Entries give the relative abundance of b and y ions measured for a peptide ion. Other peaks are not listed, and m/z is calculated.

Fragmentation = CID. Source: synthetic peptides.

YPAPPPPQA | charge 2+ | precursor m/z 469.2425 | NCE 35
218.114, 81 (y2); 261.123, 54 (b2); 315.166, 263 (y3); 332.160, 222 (b3); 412.219, 554 (y4)
429.213, 181 (b4); 509.272, 101 (y5); 526.266, 771 (b5); 606.325, 165 (y6); 623.319, 999 (b6)
677.362, 53 (y7); 720.372, 323 (b7); 774.414, 7 (y8); 848.430, 261 (b8)

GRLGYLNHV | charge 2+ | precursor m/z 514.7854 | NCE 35
214.130, 29 (b2); 255.145, 157 (y2); 274.153, 2 (b5^2+); 323.171, 1 (y5^2+); 327.214, 10 (b3)
330.695, 4 (b6^2+); 369.188, 59 (y3); 384.235, 21 (b4); 387.716, 7 (b7^2+); 408.224, 3 (y7^2+)
456.246, 999 (b8^2+); 482.272, 33 (y4); 486.275, 6 (y8^2+); 547.299, 65 (b5); 645.336, 11 (y5)
660.383, 166 (b6); 702.357, 22 (y6); 774.426, 657 (b7); 815.441, 45 (y7); 911.485, 48 (b8)

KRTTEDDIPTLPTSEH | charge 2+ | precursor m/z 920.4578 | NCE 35
285.119, 14 (y2); 285.203, 14 (b2); 372.151, 41 (y3); 386.251, 6 (b3); 441.222, 1 (y8^2+)
473.199, 24 (y4); 480.243, 3 (b8^2+); 487.299, 3 (b4); 497.764, 1 (y9^2+); 528.770, 16 (b9^2+)
555.277, 3 (y10^2+); 570.252, 708 (y5); 579.293, 13 (b10^2+); 612.791, 2 (y11^2+); 616.341, 54 (b5)
635.836, 16 (b11^2+); 677.312, 1 (y12^2+); 683.336, 98 (y6); 684.362, 23 (b12^2+); 731.368, 349 (b6)
734.886, 13 (b13^2+); 778.360, 14 (y14^2+); 778.402, 14 (b14^2+); 784.384, 45 (y7); 842.923, 257 (b15^2+)
846.395, 888 (b7); 856.410, 128 (y15^2+); 881.436, 865 (y8); 959.479, 843 (b8); 994.520, 483 (y9)
1056.532, 43 (b9); 1109.547, 220 (y10); 1157.580, 66 (b10); 1224.574, 53 (y11); 1270.664, 999 (b11)
1353.617, 6 (y12); 1367.717, 13 (b12); 1454.665, 8 (y13); 1468.764, 23 (b13); 1555.712, 41 (y14)
1555.796, 41 (b14); 1684.839, 185 (b15)

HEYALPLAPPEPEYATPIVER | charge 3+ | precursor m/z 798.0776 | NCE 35
251.108, 1 (b4^2+); 267.109, 1 (b2); 304.162, 2 (y2); 307.187, 1 (y5^2+); 307.650, 1 (b5^2+)
356.177, 5 (b6^2+); 357.711, 2 (y6^2+); 393.229, 1 (y7^2+); 403.230, 3 (y3); 412.719, 4 (b7^2+)
430.172, 1 (b3); 448.237, 17 (b8^2+); 474.761, 2 (y8^2+); 496.764, 8 (b9^2+); 501.209, 5 (b4)
516.314, 1 (y4); 539.282, 1 (y9^2+); 545.290, 1 (b10^2+); 587.809, 100 (y10^2+); 609.811, 8 (b11^2+)
613.367, 48 (y5); 614.293, 92 (b5); 652.330, 2 (y11^2+); 700.856, 9 (y12^2+); 711.346, 3 (b6)
714.414, 27 (y6); 722.859, 5 (b13^2+); 749.383, 999 (y13^2+); 784.901, 18 (y14^2+); 785.452, 60 (y7)
804.391, 2 (b14^2+); 824.430, 32 (b7); 839.909, 33 (b15^2+); 841.443, 1 (y15^2+); 889.970, 161 (y16^2+)
890.433, 161 (b16^2+); 895.467, 440 (b8); 946.512, 6 (y17^2+); 948.515, 12 (y8); 992.520, 7 (b9)
995.501, 6 (b18^2+); 1045.036, 7 (b19^2+); 1077.557, 5 (y9); 1089.573, 2 (b10); 1109.557, 3 (b20^2+)
1174.610, 33 (y10); 1218.615, 37 (b11); 1303.653, 1 (y11); 1315.668, 1 (b12); 1400.706, 9 (y12)
1444.711, 1 (b13); 1497.758, 10 (y13); 1568.796, 1 (y14); 1779.859, 1 (b16)

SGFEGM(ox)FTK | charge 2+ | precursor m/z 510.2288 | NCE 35
145.061, 2 (b2); 147.113, 13 (y1); 248.160, 50 (y2); 292.129, 198 (b3); 300.147, 3 (y5^2+)
364.668, 14 (y6^2+); 395.229, 95 (y3); 421.172, 224 (b4); 438.202, 999 (y7^2+); 466.713, 94 (y8^2+)
478.193, 145 (b5); 542.264, 42 (y4); 599.286, 716 (y5); 625.229, 22 (b6); 728.328, 645 (y6)
772.297, 37 (b7); 873.345, 90 (b8); 875.397, 110 (y7); 932.418, 22 (y8)

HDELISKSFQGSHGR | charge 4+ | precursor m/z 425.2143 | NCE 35
127.050, 4 (b2^2+); 175.119, 62 (y1); 185.103, 249 (y3^2+); 191.572, 6 (b3^2+); 214.442, 17 (y6^3+)
228.619, 77 (y4^2+); 232.140, 257 (y2); 248.114, 17 (b4^2+); 253.093, 199 (b2); 257.130, 102 (y5^2+)
263.465, 12 (y7^3+); 275.148, 12 (b7^3+); 292.475, 28 (y8^3+); 304.159, 15 (b8^3+); 304.656, 44 (b5^2+)
321.159, 51 (y6^2+); 335.174, 49 (y9^3+); 348.172, 85 (b6^2+); 353.182, 48 (b9^3+); 364.184, 449 (y10^3+)
369.199, 437 (y3); 382.136, 253 (b3); 394.694, 199 (y7^2+); 395.868, 83 (b10^3+); 401.879, 144 (y11^3+)
412.219, 181 (b7^2+); 414.875, 381 (b11^3+); 438.210, 605 (y8^2+); 439.574, 161 (y12^3+); 455.735, 31 (b8^2+)
456.231, 185 (y4); 489.572, 154 (b13^3+); 502.257, 364 (y9^2+); 508.579, 69 (b14^3+); 513.253, 596 (y5)
520.930, 238 (y14^3+); 545.773, 999 (y10^2+); 593.299, 116 (b10^2+); 602.315, 165 (y11^2+); 608.304, 545 (b5)
621.809, 222 (b11^2+); 641.311, 144 (y6); 658.857, 134 (y12^2+); 665.325, 45 (b12^2+); 695.336, 149 (b6)
723.378, 18 (y13^2+); 762.365, 4 (b14^2+); 788.380, 53 (y7); 823.431, 25 (b7); 875.412, 100 (y8)
910.463, 3 (b8); 1057.531, 1 (b9)

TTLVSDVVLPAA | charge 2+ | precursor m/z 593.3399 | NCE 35
203.103, 12 (b2); 258.145, 561 (y3); 316.187, 26 (b3); 371.229, 504 (y4); 415.255, 55 (b4)
470.297, 119 (y5); 502.287, 37 (b5); 569.366, 66 (y6); 617.314, 44 (b6); 684.393, 34 (y7)
716.383, 107 (b7); 771.425, 102 (y8); 815.451, 578 (b8); 870.493, 40 (y9); 928.535, 999 (b9)
983.577, 46 (y10); 1025.588, 32 (b10); 1084.625, 2 (y11); 1096.625, 7 (b11)